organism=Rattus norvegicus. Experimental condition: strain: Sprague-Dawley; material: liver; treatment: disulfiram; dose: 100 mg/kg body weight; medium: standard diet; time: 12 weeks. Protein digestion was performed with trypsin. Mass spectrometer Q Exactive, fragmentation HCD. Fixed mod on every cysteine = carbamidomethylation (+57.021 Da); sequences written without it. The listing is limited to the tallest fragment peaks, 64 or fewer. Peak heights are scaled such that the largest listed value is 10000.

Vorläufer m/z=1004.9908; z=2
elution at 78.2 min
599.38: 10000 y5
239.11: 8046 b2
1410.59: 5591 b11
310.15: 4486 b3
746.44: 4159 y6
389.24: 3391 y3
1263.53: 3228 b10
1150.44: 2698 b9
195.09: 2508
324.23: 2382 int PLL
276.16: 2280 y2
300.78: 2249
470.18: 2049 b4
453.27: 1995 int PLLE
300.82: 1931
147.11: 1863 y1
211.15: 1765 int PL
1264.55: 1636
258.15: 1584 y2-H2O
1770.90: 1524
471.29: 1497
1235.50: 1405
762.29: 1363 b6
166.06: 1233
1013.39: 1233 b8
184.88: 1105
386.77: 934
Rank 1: THACYEHNHIFPLLEK - 99%
Modified residues: only the fixed ones | Molecular formula: C91H133N25O25S | Calculated monoisotopic mass: 2007.9625 Da | Mass error: +2.3 ppm | Cleavages seen: 11 of 15 | Source protein: Phenylalanine-4-hydroxylase (Pah, P04176) | Neutral mass: 2007.967 Da | Order not shown by the fragments: T1-H2, Y5-E6, H7-N8, P12-L13